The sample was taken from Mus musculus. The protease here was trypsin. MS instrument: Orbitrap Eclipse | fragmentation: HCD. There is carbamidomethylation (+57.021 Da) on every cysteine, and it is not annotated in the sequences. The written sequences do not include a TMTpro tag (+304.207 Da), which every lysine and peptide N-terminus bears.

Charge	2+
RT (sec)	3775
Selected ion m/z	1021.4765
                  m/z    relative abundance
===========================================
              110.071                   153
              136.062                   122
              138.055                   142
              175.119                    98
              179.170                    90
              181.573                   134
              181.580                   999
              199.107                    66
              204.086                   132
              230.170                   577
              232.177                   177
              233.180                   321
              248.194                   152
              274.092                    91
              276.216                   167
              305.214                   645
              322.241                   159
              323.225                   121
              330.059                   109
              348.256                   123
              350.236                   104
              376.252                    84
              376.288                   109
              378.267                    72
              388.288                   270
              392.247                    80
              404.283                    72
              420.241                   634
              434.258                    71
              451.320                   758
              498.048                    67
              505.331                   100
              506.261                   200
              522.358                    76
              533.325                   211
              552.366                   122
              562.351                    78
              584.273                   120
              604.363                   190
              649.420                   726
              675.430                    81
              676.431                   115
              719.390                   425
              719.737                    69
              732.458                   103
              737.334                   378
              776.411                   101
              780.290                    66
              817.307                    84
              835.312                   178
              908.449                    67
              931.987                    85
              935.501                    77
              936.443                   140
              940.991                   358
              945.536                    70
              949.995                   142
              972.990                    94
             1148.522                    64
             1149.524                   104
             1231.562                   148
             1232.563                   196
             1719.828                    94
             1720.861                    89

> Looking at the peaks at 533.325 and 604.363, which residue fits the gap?
The gap amounts to 71.038; the matching residue is alanine (A) at residue mass 71.037.

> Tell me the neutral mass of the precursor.
M = (m/z − 1.00728) × 2 = 2040.938 Da.

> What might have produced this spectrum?
#1 DIADGCM(+15.99)ET(+79.97)PTK - 99%

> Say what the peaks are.
whole tag at 305.214; a1 at 392.247; b1 at 420.241; y1 at 451.320; a2 at 505.331; b2 at 533.325; y2 at 552.366; b3 at 604.363; y3 at 649.420; b4 at 719.390; y4-H3PO4 at 732.458; b5 at 776.411; a6 at 908.449; b6 at 936.443; b8-CH4SO at 1148.522

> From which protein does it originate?
AHNAK nucleoprotein 2 (Ahnak2, A0A7N9VR94), residues 213 to 224.